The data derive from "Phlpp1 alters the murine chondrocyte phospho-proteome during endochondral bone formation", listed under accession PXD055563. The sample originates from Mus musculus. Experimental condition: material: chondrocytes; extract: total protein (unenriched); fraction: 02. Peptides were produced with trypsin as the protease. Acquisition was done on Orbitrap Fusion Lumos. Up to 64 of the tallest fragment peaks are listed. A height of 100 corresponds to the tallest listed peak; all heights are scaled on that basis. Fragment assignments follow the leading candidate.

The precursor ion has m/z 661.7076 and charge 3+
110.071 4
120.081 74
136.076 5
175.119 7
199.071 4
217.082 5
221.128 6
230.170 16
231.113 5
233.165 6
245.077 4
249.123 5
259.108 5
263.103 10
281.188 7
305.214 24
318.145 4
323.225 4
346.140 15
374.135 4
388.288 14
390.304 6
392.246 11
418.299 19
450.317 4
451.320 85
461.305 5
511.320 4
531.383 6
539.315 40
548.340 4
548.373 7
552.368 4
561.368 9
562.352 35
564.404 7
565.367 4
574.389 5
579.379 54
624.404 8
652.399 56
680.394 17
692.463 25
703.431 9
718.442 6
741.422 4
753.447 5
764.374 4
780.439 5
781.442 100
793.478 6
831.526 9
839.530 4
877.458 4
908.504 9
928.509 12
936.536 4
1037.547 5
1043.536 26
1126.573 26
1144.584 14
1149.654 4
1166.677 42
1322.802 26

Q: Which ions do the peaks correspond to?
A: y1 451.320, y2 579.379, y3 692.463, y4 839.530, b1 392.246, b2 539.315, b3 652.399, b4 781.442, b5 928.509, b6 1043.536, b7 1144.584, y2-H2O 561.368, y2-NH3 562.352, b7-H2O 1126.573, a2 511.320, a3 624.404, a4 753.447, internal DT-H2O 199.071, internal DT 217.082, internal TF-CO 221.128, internal TF-H2O 231.113, internal TF 249.123, internal FD 263.103, imm F 120.081, whole tag 305.214

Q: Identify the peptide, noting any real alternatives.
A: [TMTpro]-SFIEFDTFIQK[TMTpro]
Chance of being right: 99%

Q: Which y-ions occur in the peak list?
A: y1, y2, y3 and y4.